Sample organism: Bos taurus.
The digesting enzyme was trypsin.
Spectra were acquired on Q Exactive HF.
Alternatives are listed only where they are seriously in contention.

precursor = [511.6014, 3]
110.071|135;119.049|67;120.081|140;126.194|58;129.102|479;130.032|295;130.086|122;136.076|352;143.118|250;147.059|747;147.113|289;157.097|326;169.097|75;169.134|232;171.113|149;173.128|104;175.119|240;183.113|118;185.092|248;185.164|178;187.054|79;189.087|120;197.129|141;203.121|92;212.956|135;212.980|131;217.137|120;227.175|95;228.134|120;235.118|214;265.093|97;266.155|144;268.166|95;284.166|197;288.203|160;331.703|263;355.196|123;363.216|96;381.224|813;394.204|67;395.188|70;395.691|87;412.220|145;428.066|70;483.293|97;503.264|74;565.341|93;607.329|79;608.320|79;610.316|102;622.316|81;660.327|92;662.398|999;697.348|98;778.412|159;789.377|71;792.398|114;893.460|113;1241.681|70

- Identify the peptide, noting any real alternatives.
  SPVAGVEGC[+71.0371]PALPHK
Confidence: 0.99

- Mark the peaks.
  imm. H: 110.07
y1-H2O: 129.10
y1-NH3: 130.09
internal VA-CO: 143.12
y1: 147.11
a2: 157.10
internal PA: 169.10
internal PV-CO: 169.13
internal VA: 171.11
b2: 185.09
internal PV: 197.13
internal VAG: 228.13
internal PH: 235.12
b3-H2O: 266.16
internal PVA: 268.17
b3: 284.17
y6^2: 331.70
b4: 355.20
y3-H2O: 363.22
y3: 381.22
b5-H2O: 394.20
b5: 412.22
y5: 565.34
b7-H2O: 622.32
y6: 662.40
b8: 697.35
y8: 893.46

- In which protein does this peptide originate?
  Alpha-aminoadipic semialdehyde synthase, mitochondrial (AASS, A8E657), residues 334 to 348.

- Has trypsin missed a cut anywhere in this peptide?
  No missed cleavages.